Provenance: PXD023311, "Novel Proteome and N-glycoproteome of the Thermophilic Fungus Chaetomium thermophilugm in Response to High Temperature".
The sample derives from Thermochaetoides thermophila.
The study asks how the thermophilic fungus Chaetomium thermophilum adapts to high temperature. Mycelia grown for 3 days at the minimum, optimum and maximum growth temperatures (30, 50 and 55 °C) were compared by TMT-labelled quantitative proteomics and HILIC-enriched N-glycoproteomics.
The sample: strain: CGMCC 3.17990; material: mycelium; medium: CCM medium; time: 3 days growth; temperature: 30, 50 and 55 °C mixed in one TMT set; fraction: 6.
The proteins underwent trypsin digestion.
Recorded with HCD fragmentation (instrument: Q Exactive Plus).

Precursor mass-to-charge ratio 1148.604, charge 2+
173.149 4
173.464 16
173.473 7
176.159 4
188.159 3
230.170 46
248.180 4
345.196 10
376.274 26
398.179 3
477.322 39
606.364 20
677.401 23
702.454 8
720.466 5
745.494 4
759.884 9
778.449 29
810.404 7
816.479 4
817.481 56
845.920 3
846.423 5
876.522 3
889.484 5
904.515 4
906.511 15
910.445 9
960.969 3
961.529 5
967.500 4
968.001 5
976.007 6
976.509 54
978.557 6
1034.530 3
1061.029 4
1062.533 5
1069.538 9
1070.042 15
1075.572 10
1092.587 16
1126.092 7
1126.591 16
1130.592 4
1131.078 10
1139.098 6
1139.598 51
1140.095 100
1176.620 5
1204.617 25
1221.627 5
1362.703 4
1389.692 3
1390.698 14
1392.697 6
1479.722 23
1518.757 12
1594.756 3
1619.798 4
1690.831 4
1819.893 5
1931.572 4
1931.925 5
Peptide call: (+229.16)-DK(+229.16)DSGNEWQTAETK(+229.16) [0.99]
Mods: a TMT 6/10/11-plex tag on the N-terminus, a TMT 6/10/11-plex tag on K2 and a TMT 6/10/11-plex tag on K14
Calculated mass: 2295.1951 Da
Intensity explained: 81%
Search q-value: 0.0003
Source protein: Uncharacterized protein (CTHT_0025970, G0S697)
Location: 371-384
Species: Chaetomium thermophilum
Precursor neutral mass: 2295.193 Da
Fragment ions: y1 376.27, y2 477.32, y3 606.36, y4 677.40, y5 778.45, y6 906.51, y7 1092.59, y8 1221.63, y10 1392.70, y11 1479.72, y12 1594.76, y13^2 976.51, b1 345.20, b2 702.45, b3 817.48, b4 904.52, b5 961.53, b6 1075.57, b7 1204.62, b8 1390.70, b9 1518.76, b9^2 759.88, b10 1619.80, b10^2 810.40, b11 1690.83, b11^2 845.92, b12 1819.89, b12^2 910.45, b13^2 960.97, y6-17 889.48, y13-18^2 967.50, y13-17^2 968.00, a4 876.52, a7 1176.62, a8 1362.70, prec-18^2 1139.60, prec-17^2 1140.10, whole tag 230.17, b11^2 isotope 846.42